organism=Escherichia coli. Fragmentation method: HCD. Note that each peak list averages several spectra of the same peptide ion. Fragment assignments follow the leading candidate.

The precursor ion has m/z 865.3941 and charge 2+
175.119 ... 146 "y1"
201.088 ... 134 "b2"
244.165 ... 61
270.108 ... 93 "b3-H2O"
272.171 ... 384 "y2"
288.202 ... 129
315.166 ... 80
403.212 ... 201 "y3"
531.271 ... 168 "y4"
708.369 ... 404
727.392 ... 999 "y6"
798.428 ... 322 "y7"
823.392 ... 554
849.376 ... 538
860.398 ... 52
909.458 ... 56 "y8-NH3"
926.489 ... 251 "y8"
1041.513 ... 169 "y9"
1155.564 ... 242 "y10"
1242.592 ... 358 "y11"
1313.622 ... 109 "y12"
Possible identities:
1. AESEASNDQAPVQMPR (confidence 99%)
Mods: none
Theoretical neutral mass: 1728.7737 Da
Bonds covered: 12 of 15
Protein match: Z-ring associated protein G (zapG, P0ADW3)
Protein's organism: Escherichia coli
Order not shown by the fragments: A1-E2, S3-E4, P11-V12